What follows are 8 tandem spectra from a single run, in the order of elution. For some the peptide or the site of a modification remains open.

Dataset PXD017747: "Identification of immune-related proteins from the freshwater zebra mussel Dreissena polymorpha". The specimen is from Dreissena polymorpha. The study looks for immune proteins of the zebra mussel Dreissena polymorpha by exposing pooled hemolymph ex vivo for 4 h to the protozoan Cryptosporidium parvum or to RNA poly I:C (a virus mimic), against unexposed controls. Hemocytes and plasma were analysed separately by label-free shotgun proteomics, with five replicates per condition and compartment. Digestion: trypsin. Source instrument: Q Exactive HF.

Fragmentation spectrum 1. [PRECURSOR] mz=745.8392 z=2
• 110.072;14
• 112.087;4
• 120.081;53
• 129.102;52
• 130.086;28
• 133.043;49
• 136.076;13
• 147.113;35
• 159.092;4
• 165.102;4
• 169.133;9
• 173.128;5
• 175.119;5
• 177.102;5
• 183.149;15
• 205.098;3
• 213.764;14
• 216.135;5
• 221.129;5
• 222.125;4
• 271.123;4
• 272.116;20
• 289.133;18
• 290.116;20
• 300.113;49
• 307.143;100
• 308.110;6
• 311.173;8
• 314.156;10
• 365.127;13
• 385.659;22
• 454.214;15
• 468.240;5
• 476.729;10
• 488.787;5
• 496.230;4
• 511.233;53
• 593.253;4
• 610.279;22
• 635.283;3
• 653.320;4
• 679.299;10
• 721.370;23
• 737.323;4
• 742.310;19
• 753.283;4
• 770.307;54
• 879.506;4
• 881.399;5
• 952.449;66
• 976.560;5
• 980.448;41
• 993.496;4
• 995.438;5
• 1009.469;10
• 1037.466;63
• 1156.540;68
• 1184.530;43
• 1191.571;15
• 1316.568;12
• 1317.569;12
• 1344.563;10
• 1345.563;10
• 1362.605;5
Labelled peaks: {"y1": 147.113, "y2": 307.143, "y3": 454.214, "y4": 511.233, "y6": 721.370, "y7": 881.399, "y8": 995.438, "y10": 1191.571, "b2": 300.113, "b4": 496.230, "b5": 610.279, "b6": 770.307, "b6(2+)": 385.659, "b8": 980.448, "b9": 1037.466, "b10": 1184.530, "b11": 1344.563, "y1-H2O": 129.102, "y1-NH3": 130.086, "y2-H2O": 289.133, "y2-NH3": 290.116, "b5-NH3": 593.253, "b6-NH3": 753.283, "a2": 272.116, "a4": 468.240, "a6": 742.310, "a8": 952.449, "a9": 1009.469, "a10": 1156.540, "a11": 1316.568, "p-NH3(2+)": 737.323, "int(GF-CO)": 177.102, "int(GF)": 205.098, "int(PVN)": 311.173, "int(GFC(+57.02))": 365.127, "immonium R-NH3": 112.087, "immonium F": 120.081, "immonium C(cam)": 133.043, "a11 M+1": 1317.569, "b11 M+1": 1345.563}
Peptide candidates:
- C(+39.99)RPVNC(+57.02)PIGFC(+57.02)K [more likely than not, 75%]

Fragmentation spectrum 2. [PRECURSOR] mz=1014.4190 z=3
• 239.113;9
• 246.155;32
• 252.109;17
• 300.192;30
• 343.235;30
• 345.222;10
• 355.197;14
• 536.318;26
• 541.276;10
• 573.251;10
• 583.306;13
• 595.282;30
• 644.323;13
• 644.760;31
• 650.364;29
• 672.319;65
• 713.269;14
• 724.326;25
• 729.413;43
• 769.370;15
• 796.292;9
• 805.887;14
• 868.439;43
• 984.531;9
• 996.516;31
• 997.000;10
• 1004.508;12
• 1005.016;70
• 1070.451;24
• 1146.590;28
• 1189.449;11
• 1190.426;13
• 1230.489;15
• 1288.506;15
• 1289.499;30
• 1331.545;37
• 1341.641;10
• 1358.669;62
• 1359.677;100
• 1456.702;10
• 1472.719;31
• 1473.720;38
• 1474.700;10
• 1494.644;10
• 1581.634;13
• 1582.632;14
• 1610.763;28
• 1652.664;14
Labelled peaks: {"y2": 246.155, "y5": 595.282, "y6": 724.326, "y9": 1070.451, "y10": 1230.489, "y11": 1331.545, "y13": 1581.634, "y14": 1652.664, "b2": 239.113, "b6": 713.269, "b10": 1189.449, "b11": 1288.506, "b11(2+)": 644.760, "b7-H2O": 796.292, "b11 M+1": 1289.499, "y13 M+1": 1582.632}
Peptide candidates:
- THDC(+57.02)AQTC(+57.02)TNVVASYTC(+57.02)SC(+57.02)VEGYEAR at M+2 [highly likely, 90%]
Molecular formula: C121H187N37O47S4

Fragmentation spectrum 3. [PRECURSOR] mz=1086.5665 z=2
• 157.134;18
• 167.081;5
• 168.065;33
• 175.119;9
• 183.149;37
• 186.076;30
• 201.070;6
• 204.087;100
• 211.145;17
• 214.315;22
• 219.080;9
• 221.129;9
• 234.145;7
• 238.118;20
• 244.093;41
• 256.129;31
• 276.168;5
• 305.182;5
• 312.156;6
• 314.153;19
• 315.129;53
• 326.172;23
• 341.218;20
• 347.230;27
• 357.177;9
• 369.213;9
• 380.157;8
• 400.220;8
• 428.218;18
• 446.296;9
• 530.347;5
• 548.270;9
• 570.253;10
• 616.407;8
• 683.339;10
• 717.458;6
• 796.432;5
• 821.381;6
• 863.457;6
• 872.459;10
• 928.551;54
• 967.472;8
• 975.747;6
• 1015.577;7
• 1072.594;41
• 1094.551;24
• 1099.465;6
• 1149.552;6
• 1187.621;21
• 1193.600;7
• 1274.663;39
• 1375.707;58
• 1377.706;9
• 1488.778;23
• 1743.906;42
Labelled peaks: {"y3": 347.230, "y4": 446.296, "y6": 616.407, "y7": 717.458, "y9": 928.551, "y10": 1015.577, "y11": 1072.594, "y12": 1187.621, "y13": 1274.663, "y14": 1375.707, "y15": 1488.778, "y18": 1743.906, "y18(2+)": 872.459, "b4": 357.177, "b5": 428.218, "b8": 683.339, "b9": 796.432, "y18-H2O(2+)": 863.457, "a2": 157.134, "a5": 400.220, "int(APS-H2O)": 238.118, "int(DGA)": 244.093, "int(APS)": 256.129, "int(PSAL)": 369.213}
Peptide candidates:
- AIDGAPSALTSDGSPNTGLVTVK at M+1 [almost certain, 99%]
Molecular formula: C92H155N25O35

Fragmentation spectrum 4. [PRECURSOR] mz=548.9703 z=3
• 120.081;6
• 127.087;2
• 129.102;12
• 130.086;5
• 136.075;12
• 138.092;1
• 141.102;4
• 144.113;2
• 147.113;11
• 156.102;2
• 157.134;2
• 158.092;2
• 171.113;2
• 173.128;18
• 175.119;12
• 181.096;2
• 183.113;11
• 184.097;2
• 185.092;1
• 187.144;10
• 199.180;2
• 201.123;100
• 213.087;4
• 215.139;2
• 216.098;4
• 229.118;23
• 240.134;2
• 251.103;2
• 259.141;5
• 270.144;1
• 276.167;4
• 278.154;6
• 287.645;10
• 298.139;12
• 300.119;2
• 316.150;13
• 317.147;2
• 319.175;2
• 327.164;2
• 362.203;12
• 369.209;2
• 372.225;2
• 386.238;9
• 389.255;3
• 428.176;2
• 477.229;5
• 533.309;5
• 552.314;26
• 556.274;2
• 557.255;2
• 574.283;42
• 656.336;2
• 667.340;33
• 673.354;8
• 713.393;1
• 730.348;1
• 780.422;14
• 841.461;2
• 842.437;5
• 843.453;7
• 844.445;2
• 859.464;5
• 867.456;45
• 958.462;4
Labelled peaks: {"y1": 147.113, "y2(2+)": 138.092, "y3": 362.203, "y4": 477.229, "y5": 574.283, "y5(2+)": 287.645, "y6": 673.354, "y8": 843.453, "b2": 215.139, "b3": 386.238, "b4": 533.309, "b8": 859.464, "y1-H2O": 129.102, "y1-NH3": 130.086, "y5-H2O": 556.274, "y5-NH3": 557.255, "b3-NH3": 369.209, "b6-H2O": 713.393, "b8-H2O": 841.461, "b8-NH3": 842.437, "a2": 187.144, "int(PTA)": 270.144, "int(PDS)": 300.119, "int(PTAG)": 327.164, "int(PDSQ)": 428.176, "immonium F": 120.081}
Peptide candidates:
- TIK(+43.01)FPTAGLVPDSQK [more likely than not, 70%]
- (+43.01)-TIKFPTAGLVPDSQK [less likely, 20%]
Positional isomers that this scan does not fully resolve.

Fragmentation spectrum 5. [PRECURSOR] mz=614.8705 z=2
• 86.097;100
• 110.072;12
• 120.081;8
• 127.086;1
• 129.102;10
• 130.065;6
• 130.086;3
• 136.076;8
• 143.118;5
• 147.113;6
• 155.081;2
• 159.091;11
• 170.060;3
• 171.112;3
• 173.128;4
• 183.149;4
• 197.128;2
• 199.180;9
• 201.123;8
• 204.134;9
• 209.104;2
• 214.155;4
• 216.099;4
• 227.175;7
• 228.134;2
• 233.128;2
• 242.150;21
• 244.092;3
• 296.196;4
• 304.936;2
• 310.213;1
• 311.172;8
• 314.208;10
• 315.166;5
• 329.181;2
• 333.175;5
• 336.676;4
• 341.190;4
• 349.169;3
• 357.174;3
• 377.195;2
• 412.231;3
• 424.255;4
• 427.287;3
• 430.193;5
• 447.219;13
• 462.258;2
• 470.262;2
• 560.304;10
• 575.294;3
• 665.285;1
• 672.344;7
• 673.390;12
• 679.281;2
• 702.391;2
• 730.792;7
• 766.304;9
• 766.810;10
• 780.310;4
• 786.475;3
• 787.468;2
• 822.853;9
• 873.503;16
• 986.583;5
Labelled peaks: {"y1": 147.113, "y2": 204.134, "y3": 333.175, "y4": 447.219, "y5": 560.304, "y6": 673.390, "y7": 786.475, "y8": 873.503, "y9": 986.583, "b3": 242.150, "y1-H2O": 129.102, "y1-NH3": 130.086, "y3-H2O": 315.166, "y4-NH3": 430.193, "b5-H2O": 424.255, "a3": 214.155, "int(GI-CO)": 143.118, "int(GI)": 171.112, "int(IS-CO)": 173.128, "int(II-CO)": 199.180, "int(IS)": 201.123, "int(NE-CO)": 216.099, "int(II)": 227.175, "int(IN)": 228.134, "int(NE)": 244.092, "int(IIS-H2O)": 296.196, "int(IIS)": 314.208, "int(INE)": 357.174, "int(LINE)": 470.262, "immonium L/I": 86.097}
Peptide candidates:
- AGIISILINEGK at M+1 [almost certain, 99%]
Molecular formula: C55H98N14O17

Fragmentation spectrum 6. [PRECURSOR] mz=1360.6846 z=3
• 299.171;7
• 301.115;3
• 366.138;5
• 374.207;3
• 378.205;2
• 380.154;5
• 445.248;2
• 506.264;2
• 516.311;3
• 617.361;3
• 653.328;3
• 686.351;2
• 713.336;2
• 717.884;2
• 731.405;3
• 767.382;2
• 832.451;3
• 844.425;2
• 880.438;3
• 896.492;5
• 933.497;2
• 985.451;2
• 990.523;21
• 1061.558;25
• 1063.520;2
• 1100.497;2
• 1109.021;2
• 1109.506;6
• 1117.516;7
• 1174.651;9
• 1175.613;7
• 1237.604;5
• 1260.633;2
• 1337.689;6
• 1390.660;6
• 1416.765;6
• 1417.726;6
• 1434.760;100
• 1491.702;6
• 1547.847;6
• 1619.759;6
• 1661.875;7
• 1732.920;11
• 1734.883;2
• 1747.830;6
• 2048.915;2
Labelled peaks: {"y5": 516.311, "y6": 617.361, "y7": 731.405, "y8": 832.451, "y9": 933.497, "y10": 990.523, "y11": 1061.558, "y12": 1174.651, "y13": 1337.689, "y14": 1434.760, "y14(2+)": 717.884, "y15": 1547.847, "y16": 1661.875, "y17": 1732.920, "b3": 378.205, "b4": 506.264, "b5": 653.328, "b6": 767.382, "b11": 1390.660, "b12": 1491.702, "b13": 1619.759, "b14": 1747.830, "b17": 2048.915, "b19(2+)": 1117.516, "y14-H2O": 1416.765, "y14-NH3": 1417.726, "b19-NH3(2+)": 1109.021, "int(NAI)": 299.171, "int(DNA)": 301.115, "int(IPY)": 374.207, "int(PYIA)": 445.248}
Peptide candidates:
- TYIQFNLNQHMTQQSVDNAIANIPYIAGTTNTGQALK at M+1 [almost certain, 98%]
Molecular formula: C178H280N50O58S

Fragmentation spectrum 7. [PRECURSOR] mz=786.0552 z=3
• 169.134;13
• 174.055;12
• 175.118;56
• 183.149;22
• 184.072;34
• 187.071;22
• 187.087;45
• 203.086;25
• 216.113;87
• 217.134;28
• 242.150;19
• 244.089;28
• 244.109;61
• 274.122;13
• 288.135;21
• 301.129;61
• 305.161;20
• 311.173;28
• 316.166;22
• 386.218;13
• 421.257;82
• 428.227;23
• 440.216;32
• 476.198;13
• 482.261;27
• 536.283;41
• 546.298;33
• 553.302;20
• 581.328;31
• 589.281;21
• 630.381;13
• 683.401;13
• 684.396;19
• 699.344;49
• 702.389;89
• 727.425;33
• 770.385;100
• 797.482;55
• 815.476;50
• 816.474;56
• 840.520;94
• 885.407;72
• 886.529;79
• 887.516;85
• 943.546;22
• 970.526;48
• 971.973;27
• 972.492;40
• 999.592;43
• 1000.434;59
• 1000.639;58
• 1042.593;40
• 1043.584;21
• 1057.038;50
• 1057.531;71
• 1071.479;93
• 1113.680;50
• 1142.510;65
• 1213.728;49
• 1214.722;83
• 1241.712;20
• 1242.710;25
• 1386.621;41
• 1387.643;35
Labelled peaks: {"y1": 175.118, "y3": 421.257, "y4": 536.283, "y5": 699.344, "y6": 770.385, "y7": 885.407, "y8": 1000.434, "y9": 1071.479, "y10": 1142.510, "y12": 1386.621, "y16(2+)": 971.973, "y18(2+)": 1057.038, "b2": 244.109, "b3": 301.129, "b6": 683.401, "b8": 970.526, "y2-NH3": 305.161, "a2": 216.113, "int(PFA)": 316.166, "y18(2+) M+1": 1057.531}
Peptide candidates:
- GWGIIRPW(+3.99)PFAADDAYDVFR [highly likely, 90%]
Molecular formula: C112H154N28O29 | Precursor error: +0.1 ppm

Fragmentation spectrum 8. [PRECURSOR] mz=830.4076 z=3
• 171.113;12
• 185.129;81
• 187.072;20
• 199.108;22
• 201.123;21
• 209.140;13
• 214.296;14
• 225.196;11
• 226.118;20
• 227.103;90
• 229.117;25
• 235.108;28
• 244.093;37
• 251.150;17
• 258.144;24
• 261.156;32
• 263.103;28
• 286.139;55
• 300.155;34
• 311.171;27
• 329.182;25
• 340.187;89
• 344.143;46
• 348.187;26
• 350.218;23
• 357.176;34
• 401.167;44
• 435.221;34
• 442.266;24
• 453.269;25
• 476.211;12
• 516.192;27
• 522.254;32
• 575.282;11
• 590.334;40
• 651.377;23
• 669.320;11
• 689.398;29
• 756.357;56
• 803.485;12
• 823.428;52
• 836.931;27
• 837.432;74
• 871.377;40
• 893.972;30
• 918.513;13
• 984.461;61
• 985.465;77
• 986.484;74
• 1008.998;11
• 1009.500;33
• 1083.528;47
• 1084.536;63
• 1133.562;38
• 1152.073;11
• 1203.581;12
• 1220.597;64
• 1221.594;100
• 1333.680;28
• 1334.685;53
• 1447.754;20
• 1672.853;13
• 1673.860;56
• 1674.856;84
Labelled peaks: {"y5": 651.377, "y7": 823.428, "y8": 986.484, "y9": 1133.562, "b2": 263.103, "b4": 476.211, "b5": 575.282, "a2": 235.108}
Peptide candidates:
- DFVNVVSISGSSYFYGDVITYR at M+1 [highly likely, 90%]
Molecular formula: C115H166N26O36